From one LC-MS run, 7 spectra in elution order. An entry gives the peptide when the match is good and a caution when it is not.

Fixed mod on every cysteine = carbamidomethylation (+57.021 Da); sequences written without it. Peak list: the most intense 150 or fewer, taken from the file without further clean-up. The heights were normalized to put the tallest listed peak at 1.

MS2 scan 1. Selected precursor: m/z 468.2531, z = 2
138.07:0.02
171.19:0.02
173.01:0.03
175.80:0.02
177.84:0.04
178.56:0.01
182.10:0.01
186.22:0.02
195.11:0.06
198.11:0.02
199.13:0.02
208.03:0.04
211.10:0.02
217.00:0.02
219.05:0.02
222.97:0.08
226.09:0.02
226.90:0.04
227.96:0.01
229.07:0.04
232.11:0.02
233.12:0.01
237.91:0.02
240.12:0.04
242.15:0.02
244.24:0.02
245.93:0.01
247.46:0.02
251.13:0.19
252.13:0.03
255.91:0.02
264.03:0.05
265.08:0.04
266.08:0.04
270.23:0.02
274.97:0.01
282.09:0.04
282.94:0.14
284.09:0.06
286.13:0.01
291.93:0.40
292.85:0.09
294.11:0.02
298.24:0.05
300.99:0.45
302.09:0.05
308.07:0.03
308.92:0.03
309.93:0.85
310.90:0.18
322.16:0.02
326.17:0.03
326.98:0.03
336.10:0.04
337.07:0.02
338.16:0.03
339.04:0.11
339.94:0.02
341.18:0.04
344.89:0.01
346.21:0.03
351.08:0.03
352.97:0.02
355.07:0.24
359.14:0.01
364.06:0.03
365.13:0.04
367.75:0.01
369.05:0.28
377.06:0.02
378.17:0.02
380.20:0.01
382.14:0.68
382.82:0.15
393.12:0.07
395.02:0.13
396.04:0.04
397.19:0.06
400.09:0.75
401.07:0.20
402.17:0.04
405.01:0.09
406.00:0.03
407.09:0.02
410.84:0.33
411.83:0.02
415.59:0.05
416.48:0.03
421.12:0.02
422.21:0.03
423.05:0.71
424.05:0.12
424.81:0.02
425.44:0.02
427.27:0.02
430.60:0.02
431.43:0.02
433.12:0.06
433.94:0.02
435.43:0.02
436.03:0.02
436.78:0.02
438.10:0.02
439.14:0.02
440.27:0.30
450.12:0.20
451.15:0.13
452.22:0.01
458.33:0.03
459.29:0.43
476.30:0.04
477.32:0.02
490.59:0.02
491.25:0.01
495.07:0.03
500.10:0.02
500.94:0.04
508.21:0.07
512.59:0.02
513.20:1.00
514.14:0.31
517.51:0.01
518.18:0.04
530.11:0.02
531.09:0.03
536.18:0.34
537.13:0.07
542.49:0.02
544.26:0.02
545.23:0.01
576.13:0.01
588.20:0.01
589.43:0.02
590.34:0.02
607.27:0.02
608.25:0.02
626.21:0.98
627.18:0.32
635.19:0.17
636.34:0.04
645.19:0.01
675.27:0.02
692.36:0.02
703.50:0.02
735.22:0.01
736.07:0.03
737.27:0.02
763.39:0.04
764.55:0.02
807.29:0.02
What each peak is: 300.99 y3, 400.09 y4, 513.20 y5, 626.21 y6, 763.39 y7, 382.14 y7^2, 410.84 y8^2, 173.01 b2, 309.93 b3, 423.05 b4, 536.18 b5, 635.19 b6, 282.94 y3-H2O, 291.93 b3-H2O, 405.01 b4-H2O, 518.18 b5-H2O, 395.02 a4 or b8^2, 459.29 prec-H2O^2, 401.07 y4 13C, 406.00 b4-H2O 13C, 424.05 b4 13C, 514.14 y5 13C, 537.13 b5 13C, 627.18 y6 13C, 636.34 b6 13C, 764.55 y7 13C
Top candidate: DGHLIVN(-nh3)GK 0.75

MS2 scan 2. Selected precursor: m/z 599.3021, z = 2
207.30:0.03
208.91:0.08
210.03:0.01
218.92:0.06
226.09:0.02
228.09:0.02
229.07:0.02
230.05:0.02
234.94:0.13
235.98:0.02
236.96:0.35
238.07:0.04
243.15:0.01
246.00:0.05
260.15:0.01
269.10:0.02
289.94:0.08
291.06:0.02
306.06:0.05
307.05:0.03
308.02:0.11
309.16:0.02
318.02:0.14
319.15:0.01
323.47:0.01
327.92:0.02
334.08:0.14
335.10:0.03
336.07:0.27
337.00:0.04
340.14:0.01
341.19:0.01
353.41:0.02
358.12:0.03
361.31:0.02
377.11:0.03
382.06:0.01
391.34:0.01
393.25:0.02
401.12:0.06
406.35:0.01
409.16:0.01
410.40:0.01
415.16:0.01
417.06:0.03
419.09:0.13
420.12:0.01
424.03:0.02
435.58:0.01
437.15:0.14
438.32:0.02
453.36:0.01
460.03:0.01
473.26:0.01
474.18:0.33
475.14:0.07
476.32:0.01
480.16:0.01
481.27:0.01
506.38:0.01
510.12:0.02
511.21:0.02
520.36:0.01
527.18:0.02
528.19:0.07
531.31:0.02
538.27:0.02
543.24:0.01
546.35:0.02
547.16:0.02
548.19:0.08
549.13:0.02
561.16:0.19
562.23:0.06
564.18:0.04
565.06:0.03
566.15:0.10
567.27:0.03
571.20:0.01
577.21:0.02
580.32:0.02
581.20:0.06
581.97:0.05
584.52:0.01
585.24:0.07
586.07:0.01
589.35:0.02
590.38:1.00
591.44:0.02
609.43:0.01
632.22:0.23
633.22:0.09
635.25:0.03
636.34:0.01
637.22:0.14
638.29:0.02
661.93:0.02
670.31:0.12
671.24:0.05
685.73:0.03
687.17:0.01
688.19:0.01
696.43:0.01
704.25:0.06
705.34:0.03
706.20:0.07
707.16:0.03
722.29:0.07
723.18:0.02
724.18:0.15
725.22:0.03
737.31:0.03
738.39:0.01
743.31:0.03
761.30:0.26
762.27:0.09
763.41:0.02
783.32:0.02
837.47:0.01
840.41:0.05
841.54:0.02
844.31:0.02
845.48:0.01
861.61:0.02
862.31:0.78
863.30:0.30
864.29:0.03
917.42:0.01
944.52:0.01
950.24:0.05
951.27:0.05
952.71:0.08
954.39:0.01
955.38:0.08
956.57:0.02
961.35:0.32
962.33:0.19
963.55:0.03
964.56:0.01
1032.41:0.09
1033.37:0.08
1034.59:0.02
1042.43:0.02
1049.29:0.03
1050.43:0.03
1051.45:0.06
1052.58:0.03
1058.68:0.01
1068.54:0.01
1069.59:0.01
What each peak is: 246.00 y2, 377.11 y3, 474.18 y4, 561.16 y5, 632.22 y6, 761.30 y7, 862.31 y8, 961.35 y9, 1032.41 y10, 236.96 b2, 336.07 b3, 437.15 b4, 566.15 b5, 637.22 b6, 724.18 b7, 1051.45 b10, 229.07 y2-NH3, 743.31 y7-H2O, 844.31 y8-H2O, 218.92 b2-H2O, 318.02 b3-H2O, 419.09 b4-H2O, 548.19 b5-H2O, 706.20 b7-H2O, 208.91 a2, 308.02 a3, 590.38 prec-H2O^2, 420.12 b4-H2O 13C, 438.32 b4 13C, 475.14 y4 13C, 549.13 b5-H2O 13C, 562.23 y5 13C, 567.27 b5 13C, 633.22 y6 13C, 638.29 b6 13C, 707.16 b7-H2O 13C, 725.22 b7 13C, 762.27 y7 13C, 845.48 y8-H2O 13C, 863.30 y8 13C, 962.33 y9 13C, 1052.58 b10 13C
Top candidate: (fo)-HAVTEASPMVK 0.85
Calculated monoisotopic mass: 1196.5860 Da

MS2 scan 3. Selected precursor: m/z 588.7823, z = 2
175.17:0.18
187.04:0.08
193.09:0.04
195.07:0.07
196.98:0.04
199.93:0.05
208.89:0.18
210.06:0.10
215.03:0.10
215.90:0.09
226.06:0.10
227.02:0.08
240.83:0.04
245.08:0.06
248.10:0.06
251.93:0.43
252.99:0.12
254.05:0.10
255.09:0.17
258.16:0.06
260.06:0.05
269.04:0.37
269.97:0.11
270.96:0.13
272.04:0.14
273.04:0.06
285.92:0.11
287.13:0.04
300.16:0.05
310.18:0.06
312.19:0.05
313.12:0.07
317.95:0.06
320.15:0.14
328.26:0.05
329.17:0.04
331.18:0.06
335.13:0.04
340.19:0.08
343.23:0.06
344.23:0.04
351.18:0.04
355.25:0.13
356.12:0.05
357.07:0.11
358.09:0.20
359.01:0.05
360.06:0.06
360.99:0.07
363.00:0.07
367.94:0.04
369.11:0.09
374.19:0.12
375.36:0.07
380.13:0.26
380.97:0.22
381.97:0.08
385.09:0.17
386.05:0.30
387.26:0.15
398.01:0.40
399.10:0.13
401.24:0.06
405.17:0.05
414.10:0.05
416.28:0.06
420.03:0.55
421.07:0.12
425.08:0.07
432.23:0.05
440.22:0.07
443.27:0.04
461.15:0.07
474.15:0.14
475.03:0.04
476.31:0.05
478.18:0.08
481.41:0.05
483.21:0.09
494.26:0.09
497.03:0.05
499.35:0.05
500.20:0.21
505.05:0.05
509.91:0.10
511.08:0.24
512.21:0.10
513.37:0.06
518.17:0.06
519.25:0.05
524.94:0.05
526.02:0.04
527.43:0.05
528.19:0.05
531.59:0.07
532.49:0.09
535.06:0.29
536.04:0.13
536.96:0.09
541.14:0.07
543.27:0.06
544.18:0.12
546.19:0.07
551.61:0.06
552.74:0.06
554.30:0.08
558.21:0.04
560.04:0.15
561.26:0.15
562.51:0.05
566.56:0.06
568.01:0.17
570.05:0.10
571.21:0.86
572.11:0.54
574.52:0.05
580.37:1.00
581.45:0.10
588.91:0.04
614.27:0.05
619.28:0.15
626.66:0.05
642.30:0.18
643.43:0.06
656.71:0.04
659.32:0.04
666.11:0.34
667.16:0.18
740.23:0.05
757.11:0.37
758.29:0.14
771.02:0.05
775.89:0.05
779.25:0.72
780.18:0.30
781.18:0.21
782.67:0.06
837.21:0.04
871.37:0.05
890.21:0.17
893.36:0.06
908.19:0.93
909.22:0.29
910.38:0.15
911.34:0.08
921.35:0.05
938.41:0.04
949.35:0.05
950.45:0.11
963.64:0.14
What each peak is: 420.03 y3, 535.06 y4, 666.11 y5, 779.25 y6, 908.19 y7, 269.04 b2, 398.01 b3, 511.08 b4, 757.11 b6, 890.21 y7-H2O, 251.93 b2-NH3, 380.13 b3-H2O, 399.10 b3 13C, 421.07 y3 13C, 512.21 b4 13C, 536.04 y4 13C, 667.16 y5 13C, 758.29 b6 13C, 780.18 y6 13C, 909.22 y7 13C
Top candidate: (+26)-NKELMDNMR 0.70

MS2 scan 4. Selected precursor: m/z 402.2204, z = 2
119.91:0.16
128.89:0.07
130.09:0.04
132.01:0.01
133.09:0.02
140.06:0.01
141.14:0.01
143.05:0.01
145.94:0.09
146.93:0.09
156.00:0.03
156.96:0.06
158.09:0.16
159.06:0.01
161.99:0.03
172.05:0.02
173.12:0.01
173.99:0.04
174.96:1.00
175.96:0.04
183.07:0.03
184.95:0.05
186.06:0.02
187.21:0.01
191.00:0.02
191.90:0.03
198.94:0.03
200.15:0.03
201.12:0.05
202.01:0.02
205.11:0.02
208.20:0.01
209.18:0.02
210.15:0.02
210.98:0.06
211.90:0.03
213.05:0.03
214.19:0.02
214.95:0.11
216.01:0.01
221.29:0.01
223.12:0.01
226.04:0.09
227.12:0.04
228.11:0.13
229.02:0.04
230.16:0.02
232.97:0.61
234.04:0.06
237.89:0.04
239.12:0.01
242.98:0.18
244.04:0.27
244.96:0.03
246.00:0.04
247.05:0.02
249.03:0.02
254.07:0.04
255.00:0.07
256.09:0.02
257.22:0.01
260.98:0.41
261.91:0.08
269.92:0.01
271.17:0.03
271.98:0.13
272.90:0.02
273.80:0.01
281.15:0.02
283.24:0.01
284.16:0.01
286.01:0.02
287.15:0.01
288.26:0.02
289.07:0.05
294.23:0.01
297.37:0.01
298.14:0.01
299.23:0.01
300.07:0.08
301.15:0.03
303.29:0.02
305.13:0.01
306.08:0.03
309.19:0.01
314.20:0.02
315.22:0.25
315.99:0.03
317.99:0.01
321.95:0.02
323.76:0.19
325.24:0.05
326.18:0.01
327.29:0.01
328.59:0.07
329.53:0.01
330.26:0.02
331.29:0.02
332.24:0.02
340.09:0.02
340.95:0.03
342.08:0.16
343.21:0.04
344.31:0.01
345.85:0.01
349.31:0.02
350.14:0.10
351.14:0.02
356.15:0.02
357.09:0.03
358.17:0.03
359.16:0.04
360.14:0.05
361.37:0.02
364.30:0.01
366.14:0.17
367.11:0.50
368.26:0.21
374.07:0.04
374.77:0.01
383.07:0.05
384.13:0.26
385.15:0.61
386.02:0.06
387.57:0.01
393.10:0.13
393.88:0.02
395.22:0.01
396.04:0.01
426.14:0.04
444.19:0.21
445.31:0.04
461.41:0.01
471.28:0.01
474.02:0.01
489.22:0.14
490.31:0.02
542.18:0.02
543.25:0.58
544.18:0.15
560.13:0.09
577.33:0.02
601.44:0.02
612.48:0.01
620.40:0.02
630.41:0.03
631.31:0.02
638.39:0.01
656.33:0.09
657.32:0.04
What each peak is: 244.04 y2, 315.22 y3, 444.19 y4, 543.25 y5, 173.99 b1, 260.98 b2, 360.14 b3, 489.22 b4, 560.13 b5, 226.04 y2-H2O, 242.98 b2-H2O, 342.08 b3-H2O, 145.94 a1, 232.97 a2, 393.10 prec-H2O^2, 119.91 immonium F, 445.31 y4 13C, 490.31 b4 13C, 544.18 y5 13C
Top candidate: (+26)-FSVEAPK 0.80

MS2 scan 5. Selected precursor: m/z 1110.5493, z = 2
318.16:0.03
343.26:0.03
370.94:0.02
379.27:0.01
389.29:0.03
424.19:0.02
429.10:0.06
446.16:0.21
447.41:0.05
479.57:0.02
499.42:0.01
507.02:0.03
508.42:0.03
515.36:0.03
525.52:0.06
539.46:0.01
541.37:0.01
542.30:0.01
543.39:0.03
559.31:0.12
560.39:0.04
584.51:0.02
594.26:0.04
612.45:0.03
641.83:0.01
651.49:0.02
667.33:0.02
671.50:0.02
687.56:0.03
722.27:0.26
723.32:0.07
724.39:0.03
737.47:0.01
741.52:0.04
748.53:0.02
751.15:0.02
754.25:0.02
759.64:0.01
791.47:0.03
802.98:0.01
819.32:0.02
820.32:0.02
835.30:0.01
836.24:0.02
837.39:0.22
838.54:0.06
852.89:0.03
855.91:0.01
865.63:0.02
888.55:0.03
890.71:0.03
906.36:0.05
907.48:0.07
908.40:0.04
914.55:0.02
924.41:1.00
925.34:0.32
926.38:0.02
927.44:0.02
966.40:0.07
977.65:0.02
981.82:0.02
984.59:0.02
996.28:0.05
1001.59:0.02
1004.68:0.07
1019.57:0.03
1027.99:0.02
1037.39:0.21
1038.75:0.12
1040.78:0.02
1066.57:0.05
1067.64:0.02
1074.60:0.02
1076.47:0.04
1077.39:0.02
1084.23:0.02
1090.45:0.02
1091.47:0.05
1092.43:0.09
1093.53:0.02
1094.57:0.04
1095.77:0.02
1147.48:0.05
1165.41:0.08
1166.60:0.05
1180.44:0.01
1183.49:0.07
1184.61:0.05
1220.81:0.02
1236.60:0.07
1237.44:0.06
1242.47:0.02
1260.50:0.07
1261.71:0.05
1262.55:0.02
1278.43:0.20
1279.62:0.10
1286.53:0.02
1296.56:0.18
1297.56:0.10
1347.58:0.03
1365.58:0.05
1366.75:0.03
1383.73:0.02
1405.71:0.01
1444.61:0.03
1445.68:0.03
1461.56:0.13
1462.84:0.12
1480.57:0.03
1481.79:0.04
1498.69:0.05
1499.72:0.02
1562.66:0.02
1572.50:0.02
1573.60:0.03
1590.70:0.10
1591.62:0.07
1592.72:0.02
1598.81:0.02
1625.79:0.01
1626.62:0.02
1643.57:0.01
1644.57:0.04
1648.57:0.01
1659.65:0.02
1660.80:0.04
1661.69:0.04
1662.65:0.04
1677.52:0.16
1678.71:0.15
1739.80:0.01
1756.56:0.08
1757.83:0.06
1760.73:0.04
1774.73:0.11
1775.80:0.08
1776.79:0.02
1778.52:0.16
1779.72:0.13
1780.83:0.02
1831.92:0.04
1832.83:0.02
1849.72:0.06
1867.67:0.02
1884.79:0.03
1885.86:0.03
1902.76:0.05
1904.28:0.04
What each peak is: 318.16 y3, 389.29 y4, 446.16 y5, 559.31 y6, 722.27 y7, 837.39 y8, 924.41 y9, 1037.39 y10, 1236.60 y12, 1461.56 y15, 1590.70 y16, 1677.52 y17, 1849.72 y19, 543.39 b6, 1183.49 b13, 1296.56 b14, 1383.73 b15, 1498.69 b16, 1661.69 b17, 1774.73 b18, 1902.76 b20, 429.10 y5-NH3, 820.32 y8-NH3, 906.36 y9-H2O, 1090.45 y11-H2O, 1091.47 y11-NH3, 1347.58 y14-NH3, 1444.61 y15-NH3, 1573.60 y16-NH3, 1659.65 y17-H2O, 1760.73 y18-H2O, 966.40 b11-H2O, 1165.41 b13-H2O, 1278.43 b14-H2O, 1365.58 b15-H2O, 1480.57 b16-H2O, 1644.57 b17-NH3, 1757.83 b18-NH3, 1884.79 b20-H2O, 343.26 a4, 560.39 y6 13C, 723.32 y7 13C, 838.54 y8 13C, 925.34 y9 13C, 1184.61 b13 13C, 1237.44 y12 13C, 1279.62 b14-H2O 13C, 1297.56 b14 13C, 1366.75 b15-H2O 13C, 1445.68 y15-NH3 13C, 1499.72 b16 13C, 1591.62 y16 13C, 1662.65 b17 13C, 1678.71 y17 13C, 1775.80 b18 13C
Top candidate: VIGTATSEN(-nh3)GAQAISDYLGANGK 0.70

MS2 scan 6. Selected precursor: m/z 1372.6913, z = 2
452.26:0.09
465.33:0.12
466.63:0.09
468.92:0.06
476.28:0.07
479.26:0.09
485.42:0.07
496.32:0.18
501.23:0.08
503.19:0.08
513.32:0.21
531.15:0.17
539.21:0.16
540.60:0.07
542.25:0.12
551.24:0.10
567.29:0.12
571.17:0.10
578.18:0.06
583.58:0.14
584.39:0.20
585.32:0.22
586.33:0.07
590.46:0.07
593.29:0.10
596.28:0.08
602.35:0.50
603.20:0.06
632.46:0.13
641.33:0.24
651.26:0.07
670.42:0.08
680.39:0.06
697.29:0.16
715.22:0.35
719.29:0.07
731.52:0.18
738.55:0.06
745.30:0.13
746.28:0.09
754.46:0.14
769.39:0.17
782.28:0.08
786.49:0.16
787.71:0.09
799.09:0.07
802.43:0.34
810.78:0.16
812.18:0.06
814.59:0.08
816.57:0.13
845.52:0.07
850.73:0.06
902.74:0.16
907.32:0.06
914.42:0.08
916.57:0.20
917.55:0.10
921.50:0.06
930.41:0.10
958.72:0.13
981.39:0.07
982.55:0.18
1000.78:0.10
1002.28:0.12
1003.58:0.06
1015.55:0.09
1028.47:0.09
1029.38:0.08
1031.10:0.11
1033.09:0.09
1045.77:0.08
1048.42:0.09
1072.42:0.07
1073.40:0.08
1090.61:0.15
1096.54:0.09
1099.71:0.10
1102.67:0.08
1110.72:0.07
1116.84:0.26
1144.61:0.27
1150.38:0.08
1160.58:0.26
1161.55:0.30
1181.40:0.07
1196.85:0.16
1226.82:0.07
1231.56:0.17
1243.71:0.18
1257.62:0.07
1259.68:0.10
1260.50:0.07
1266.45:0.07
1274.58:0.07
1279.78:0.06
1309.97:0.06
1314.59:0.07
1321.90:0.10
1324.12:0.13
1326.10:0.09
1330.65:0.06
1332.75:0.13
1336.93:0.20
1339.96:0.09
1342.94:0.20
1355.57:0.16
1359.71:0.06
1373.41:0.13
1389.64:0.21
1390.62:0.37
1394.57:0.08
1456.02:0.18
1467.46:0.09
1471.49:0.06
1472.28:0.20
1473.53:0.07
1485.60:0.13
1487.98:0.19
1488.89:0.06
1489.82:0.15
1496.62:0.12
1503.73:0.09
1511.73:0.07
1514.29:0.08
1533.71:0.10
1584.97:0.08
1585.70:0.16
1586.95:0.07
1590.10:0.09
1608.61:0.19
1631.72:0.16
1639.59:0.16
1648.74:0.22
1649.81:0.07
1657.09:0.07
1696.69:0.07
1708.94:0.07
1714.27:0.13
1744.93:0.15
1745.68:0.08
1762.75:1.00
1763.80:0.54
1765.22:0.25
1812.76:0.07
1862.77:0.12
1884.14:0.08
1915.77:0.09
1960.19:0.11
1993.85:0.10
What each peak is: 632.46 y6, 731.52 y7, 802.43 y8, 916.57 y9, 1231.56 y12, 1332.75 y13, 1389.64 y14, 1648.74 y16, 1762.75 y17, 1015.55 y20^2, 531.15 b4, 602.35 b5, 715.22 b6, 812.18 b7, 982.55 b9, 1096.54 b10, 1355.57 b12, 501.23 y5-H2O, 1314.59 y13-H2O, 1631.72 y16-NH3, 585.32 b5-NH3, 697.29 b6-H2O, 1394.57 b13-H2O, 1496.62 b14-NH3, 503.19 a4, 586.33 b5-NH3 13C, 603.20 b5 13C, 917.55 y9 13C, 1649.81 y16 13C, 1763.80 y17 13C
Top candidate: (+26)-ENNFALPAVNCVGTDSINAVLETAAK 0.90
Calculated monoisotopic mass: 2743.3487 Da

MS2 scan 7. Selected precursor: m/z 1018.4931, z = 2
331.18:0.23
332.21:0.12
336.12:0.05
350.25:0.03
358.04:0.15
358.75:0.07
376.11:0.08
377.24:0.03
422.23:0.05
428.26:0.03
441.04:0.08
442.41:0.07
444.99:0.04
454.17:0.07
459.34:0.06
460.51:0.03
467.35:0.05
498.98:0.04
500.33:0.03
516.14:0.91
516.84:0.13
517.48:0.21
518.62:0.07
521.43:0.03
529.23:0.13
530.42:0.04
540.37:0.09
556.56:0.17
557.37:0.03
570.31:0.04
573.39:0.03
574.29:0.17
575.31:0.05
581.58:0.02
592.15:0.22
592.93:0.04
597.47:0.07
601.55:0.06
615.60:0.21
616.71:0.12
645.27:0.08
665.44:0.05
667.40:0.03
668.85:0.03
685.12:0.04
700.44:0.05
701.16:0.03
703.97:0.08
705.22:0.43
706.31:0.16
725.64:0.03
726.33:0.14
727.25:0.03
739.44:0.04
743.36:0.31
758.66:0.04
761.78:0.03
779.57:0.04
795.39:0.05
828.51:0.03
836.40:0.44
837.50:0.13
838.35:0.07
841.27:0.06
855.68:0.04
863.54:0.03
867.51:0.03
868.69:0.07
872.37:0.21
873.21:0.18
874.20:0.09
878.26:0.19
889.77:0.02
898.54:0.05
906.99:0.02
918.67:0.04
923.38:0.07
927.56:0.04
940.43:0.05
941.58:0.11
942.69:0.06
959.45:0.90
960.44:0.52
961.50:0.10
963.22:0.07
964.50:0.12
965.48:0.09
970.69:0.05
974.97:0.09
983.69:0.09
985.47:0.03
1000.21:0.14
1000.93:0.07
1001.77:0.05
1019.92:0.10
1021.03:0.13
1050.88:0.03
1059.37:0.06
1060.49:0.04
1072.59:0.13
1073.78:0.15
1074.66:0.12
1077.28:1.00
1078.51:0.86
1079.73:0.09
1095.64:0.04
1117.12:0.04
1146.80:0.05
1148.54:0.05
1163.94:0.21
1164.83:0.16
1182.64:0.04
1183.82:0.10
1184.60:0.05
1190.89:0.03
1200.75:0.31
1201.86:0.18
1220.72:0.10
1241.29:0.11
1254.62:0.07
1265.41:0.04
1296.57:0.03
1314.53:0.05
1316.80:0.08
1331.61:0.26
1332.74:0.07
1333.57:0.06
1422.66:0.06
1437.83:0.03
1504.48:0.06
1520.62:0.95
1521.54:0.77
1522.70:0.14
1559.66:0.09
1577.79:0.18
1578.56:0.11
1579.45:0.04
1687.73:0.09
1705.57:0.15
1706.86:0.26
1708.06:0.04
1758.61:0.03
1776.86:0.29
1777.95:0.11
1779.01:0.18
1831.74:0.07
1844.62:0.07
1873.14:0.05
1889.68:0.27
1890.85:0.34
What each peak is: 331.18 y3, 459.34 y4, 516.14 y5, 743.36 y7, 872.37 y8, 959.45 y9, 1072.59 y10, 1200.75 y11, 1331.61 y12, 376.11 b3, 592.15 b5, 705.22 b6, 836.40 b7, 964.50 b8, 1077.28 b9, 1520.62 b13, 1577.79 b14, 1705.57 b15, 1776.86 b16, 1889.68 b17, 726.33 y7-NH3, 1182.64 y11-H2O, 1314.53 y12-NH3, 358.04 b3-H2O, 444.99 b4-H2O, 574.29 b5-H2O, 1059.37 b9-H2O, 1559.66 b14-H2O, 1687.73 b15-H2O, 377.24 b3 13C, 575.31 b5-H2O 13C, 706.31 b6 13C, 727.25 y7-NH3 13C, 837.50 b7 13C, 960.44 y9 13C, 965.48 b8 13C, 1201.86 y11 13C, 1332.74 y12 13C, 1521.54 b13 13C, 1777.95 b16 13C, 1890.85 b17 13C
Top candidate: (fo)-MTDSELMQLSEQVGQALK 0.90
Calculated monoisotopic mass: 2034.9602 Da

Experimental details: Species of origin: Escherichia coli. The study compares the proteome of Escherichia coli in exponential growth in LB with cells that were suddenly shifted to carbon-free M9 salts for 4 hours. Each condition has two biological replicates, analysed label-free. Sample details: material: cells. Protein digestion was performed with trypsin. Fragmentation by CID; spectra measured on LTQ Orbitrap Elite. Fragment masses are of low resolution, good to about 0.5 m/z.